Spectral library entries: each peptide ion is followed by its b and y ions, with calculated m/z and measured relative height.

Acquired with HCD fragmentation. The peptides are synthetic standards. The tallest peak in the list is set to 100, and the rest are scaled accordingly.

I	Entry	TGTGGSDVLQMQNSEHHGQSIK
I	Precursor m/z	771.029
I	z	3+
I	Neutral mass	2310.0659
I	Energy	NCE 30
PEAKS
147.113/6 y1
159.076/50 b2
260.124/17 b3
347.229/11 y3
532.309/24 y5
568.776/6 y10²⁺
632.805/4 y11²⁺
669.368/23 y6
698.325/40 y12²⁺
762.355/45 y13²⁺
806.427/14 y7
818.897/92 y14²⁺
868.431/32 y15²⁺
925.944/41 y16²⁺
935.469/4 y8
969.460/43 y17²⁺
997.971/64 y18²⁺
1022.501/12 y9
1026.482/100 y19²⁺
1077.006/22 y20²⁺
1105.516/12 y21²⁺
1136.544/16 y10
1264.603/6 y11
1395.643/11 y12
$$$$

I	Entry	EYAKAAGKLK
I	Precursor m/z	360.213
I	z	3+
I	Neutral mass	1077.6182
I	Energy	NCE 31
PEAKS
147.113/62 y1
223.160/5 y4²⁺
258.679/10 y5²⁺
260.197/43 y2
294.197/7 y6²⁺
358.245/32 y7²⁺
393.763/28 y8²⁺
410.222/9 b8²⁺
445.313/77 y4
466.764/10 b9²⁺
475.295/7 y9²⁺
516.350/56 y5
587.388/100 y6
715.482/5 y7
819.436/8 b8
$$$$

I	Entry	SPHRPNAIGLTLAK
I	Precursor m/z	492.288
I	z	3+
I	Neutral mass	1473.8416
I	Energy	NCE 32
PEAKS
147.113/39 y1
185.092/22 b2
218.150/36 y2
239.630/3 b4²⁺
322.151/4 b3
331.234/9 y3
345.178/8 b6²⁺
358.239/1 y7²⁺
380.696/20 b7²⁺
432.282/13 y4
437.238/10 b8²⁺
465.749/23 b9²⁺
478.252/6 b4
499.306/4 y10²⁺
522.291/22 b10²⁺
545.366/4 y5
572.815/28 b11²⁺
577.356/25 y11²⁺
602.387/52 y6
629.357/3 b12²⁺
645.886/100 y12²⁺
664.875/1 b13²⁺
694.412/11 y13²⁺
715.471/8 y7
760.385/14 b7
786.508/2 y8
873.469/3 b8
900.551/1 y9
930.490/7 b9
997.604/6 y10
1043.574/3 b10
1144.622/7 b11
$$$$

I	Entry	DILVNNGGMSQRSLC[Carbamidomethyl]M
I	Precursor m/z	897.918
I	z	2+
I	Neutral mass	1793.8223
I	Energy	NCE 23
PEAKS
150.058/1 y1
229.118/37 b2
310.089/96 y2
342.202/100 b3
423.173/7 y3
441.271/43 b4
510.205/7 y4
555.314/7 b5
620.765/2 y11²⁺
643.320/2 b12²⁺
666.306/21 y5
669.357/11 b6
677.787/12 y12²⁺
686.836/7 b13²⁺
726.378/6 b7
727.321/34 y13²⁺
743.378/7 b14²⁺
783.400/5 b8
783.863/46 y14²⁺
794.365/12 y6
823.393/24 b15²⁺
840.405/1 y15²⁺
881.397/37 y7
914.440/6 b9
1001.472/4 b10
1012.437/9 y8
1069.459/13 y9
1126.480/28 y10
1129.531/2 b11
1240.523/20 y11
1285.632/5 b12
1354.566/45 y12
1372.664/5 b13
1453.635/10 y13
1485.748/12 b14
$$$$

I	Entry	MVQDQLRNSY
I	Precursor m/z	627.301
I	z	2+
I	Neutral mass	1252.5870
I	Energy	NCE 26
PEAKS
182.081/30 y1
231.116/39 b2
269.113/11 y2
359.175/19 b3
383.156/6 y3
474.202/12 b4
493.248/6 b8²⁺
512.246/34 y8²⁺
536.764/27 b9²⁺
539.257/24 y4
561.781/12 y9²⁺
602.260/8 b5
652.341/22 y5
715.344/11 b6
780.400/21 y6
871.445/14 b7
895.427/63 y7
985.488/8 b8
1023.485/100 y8
1072.520/10 b9
1122.554/10 y9
$$$$

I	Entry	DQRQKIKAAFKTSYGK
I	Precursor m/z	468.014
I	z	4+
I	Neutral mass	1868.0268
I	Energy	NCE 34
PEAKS
147.113/73 y1
204.134/78 y2
227.618/2 y4²⁺
244.093/10 b2
278.142/16 y5²⁺
328.677/8 b5²⁺
342.190/8 y6²⁺
347.205/4 b9³⁺
367.198/63 y3
367.541/2 y10³⁺
385.219/31 b6²⁺
396.228/6 b10³⁺
400.194/10 b3
405.236/4 y11³⁺
415.724/6 y7²⁺
438.926/31 b11³⁺
449.267/22 b7²⁺
451.243/10 y8²⁺
454.230/98 y4
472.609/18 b12³⁺
484.785/12 b8²⁺
486.761/20 y9²⁺
501.619/4 b13³⁺
520.304/33 b9²⁺
528.253/12 b4
542.654/14 y14³⁺
550.809/24 y10²⁺
555.277/100 y5
555.974/4 b14³⁺
574.981/10 b15³⁺
585.341/10 y15³⁺
593.838/67 b10²⁺
607.351/4 y11²⁺
656.347/33 b5
657.886/37 b11²⁺
683.372/14 y6
769.432/14 b6
830.441/4 y7
897.526/2 b7
901.478/4 y8
972.515/6 y9
$$$$